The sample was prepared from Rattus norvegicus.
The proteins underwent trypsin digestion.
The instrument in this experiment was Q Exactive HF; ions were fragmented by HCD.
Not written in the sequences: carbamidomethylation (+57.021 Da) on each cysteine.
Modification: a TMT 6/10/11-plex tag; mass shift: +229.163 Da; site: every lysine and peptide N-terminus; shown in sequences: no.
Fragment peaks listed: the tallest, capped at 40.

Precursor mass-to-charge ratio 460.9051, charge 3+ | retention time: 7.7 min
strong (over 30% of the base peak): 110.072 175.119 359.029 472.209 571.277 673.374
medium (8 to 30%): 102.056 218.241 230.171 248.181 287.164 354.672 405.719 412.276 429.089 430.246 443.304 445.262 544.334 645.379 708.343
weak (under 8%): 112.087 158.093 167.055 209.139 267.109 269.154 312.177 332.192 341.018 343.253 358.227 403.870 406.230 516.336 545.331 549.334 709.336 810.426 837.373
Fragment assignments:
110.07,imm H
673.37,b5
175.12,y1
472.21,y3
571.28,y4
445.26,b3
405.72,b6++
544.33,b4
354.67,y5++
708.34,y5
102.06,imm E
230.17,intact tag
645.38,a5
158.09,y1-NH3
516.34,a4
112.09,imm R-NH3
837.37,y6
358.23,b2
312.18,y2
810.43,b6
267.11,int. EH
Peptide: GASVEHVCHR (confident, 99%)
Bonds covered: 8 of 9
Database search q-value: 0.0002
Protein's organism: Rattus norvegicus
Measured neutral mass: 1379.693 Da